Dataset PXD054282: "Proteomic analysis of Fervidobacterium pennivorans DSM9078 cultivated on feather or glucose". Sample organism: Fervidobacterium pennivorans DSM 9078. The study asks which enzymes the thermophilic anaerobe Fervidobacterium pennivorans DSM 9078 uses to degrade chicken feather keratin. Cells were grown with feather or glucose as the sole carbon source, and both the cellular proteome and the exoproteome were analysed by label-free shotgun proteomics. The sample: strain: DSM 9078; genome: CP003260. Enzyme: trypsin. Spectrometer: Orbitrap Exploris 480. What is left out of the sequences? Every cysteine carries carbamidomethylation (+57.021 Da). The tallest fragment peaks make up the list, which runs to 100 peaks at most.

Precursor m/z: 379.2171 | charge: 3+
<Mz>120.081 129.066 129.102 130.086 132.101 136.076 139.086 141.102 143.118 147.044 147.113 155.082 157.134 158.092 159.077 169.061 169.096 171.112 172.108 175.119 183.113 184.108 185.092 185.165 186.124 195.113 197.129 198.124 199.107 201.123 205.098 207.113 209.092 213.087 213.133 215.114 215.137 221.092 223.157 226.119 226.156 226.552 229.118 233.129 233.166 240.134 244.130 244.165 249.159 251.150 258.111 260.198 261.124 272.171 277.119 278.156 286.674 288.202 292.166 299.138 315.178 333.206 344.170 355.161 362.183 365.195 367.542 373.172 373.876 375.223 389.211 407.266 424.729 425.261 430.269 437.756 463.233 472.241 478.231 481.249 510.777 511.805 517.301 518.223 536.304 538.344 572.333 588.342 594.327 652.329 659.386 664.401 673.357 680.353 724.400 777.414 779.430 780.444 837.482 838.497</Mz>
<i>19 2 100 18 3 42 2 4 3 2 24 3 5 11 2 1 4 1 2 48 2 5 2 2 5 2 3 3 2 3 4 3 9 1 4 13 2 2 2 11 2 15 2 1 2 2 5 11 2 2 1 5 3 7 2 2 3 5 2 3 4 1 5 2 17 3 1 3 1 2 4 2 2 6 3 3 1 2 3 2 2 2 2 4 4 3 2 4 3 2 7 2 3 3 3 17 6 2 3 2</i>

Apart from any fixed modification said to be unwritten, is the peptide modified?
No reportable modification.

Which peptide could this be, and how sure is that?
DKEVKEFLK - 99%

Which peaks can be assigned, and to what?
147.113 y1 | 260.198 y2 | 407.266 y3 | 536.304 y4 | 664.401 y5 | 244.130 b2 | 373.172 b3 | 472.241 b4 | 365.195 b6 2+ | 129.102 y1-H2O | 130.086 y1-NH3 | 437.756 y7-H2O 2+ | 226.119 b2-H2O | 355.161 b3-H2O | 120.081 F immonium

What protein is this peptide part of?
P-loop-containing kinase (Ferpe_1470, H9UDE6), residues 202 to 210.

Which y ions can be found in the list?
y1, y2, y3, y4 and y5.

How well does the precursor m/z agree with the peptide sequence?
The calculated m/z equals 379.2168; accordingly, the error equals +0.9 ppm.

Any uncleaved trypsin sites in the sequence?
2 skipped, after K2 and K5.